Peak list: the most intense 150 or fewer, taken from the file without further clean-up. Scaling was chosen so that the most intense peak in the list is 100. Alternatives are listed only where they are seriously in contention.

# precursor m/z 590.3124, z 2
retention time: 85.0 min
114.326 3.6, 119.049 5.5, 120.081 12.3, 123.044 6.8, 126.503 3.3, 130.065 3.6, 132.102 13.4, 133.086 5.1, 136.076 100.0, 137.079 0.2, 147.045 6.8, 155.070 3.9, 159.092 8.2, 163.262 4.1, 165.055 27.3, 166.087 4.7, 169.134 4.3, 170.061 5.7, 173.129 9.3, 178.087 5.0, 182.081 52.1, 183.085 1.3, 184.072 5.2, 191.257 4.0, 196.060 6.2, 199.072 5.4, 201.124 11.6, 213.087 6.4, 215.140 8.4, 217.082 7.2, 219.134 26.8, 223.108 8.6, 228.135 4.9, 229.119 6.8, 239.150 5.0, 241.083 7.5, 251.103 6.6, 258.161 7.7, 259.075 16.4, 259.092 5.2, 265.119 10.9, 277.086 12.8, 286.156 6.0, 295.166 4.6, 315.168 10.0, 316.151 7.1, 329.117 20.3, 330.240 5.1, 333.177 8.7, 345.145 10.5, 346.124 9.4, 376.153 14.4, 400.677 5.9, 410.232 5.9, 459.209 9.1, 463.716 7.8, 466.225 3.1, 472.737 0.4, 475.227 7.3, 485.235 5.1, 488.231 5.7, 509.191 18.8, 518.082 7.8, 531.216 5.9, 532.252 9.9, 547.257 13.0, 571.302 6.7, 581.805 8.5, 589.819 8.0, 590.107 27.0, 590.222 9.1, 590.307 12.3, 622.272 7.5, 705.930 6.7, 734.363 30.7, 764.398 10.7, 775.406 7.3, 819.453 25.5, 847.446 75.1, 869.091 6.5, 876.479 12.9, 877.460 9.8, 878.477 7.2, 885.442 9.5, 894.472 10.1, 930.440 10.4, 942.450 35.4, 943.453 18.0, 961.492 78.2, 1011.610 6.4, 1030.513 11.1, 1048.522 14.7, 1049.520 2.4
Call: WVREYINSL (prob. 0.99)
Modified residues: none; Molecular formula: C55H82N14O15; Calculated mass: 1178.6084 Da; Precursor mass error: +1.6 ppm; Share of listed intensity explained: 41%; Cleavages seen: 6 of 8; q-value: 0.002; Protein: C-C motif chemokine 5 (CCL5, P13501); Position in protein: 80-88; Precursor neutral mass: 1178.610 Da
Peak assignments: immonium Y = 136.08 | b7 = 961.49 | b6 = 847.45 | b5 = 734.36 | y2 = 219.13 | a6 = 819.45 | b8 = 1048.52 | y1 = 132.10 | y2-H2O = 201.12 | b8-H2O = 1030.51 | y7 = 894.47 | y3-H2O = 315.17 | y3 = 333.18 | precursor-NH3²⁺ = 581.81 | immonium W = 159.09 | a2 = 258.16 | y3-NH3 = 316.15 | b4 = 571.30 | b2 = 286.16 | internal IN = 228.14 | b8 13C = 1049.52 | b7-NH3²⁺ = 472.74 | immonium Y 13C = 137.08

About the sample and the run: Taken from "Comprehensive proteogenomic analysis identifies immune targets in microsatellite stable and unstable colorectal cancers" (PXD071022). The analysed material came from Homo sapiens. The sample: material: primary tumor tissue (colon); clinical group: colorectal adenocarcinoma; extract: HLA class I peptides (W6/32 immunoprecipitation). The peptides under study were measured in the absence of a protease digestion step. The instrument used was Orbitrap Ascend.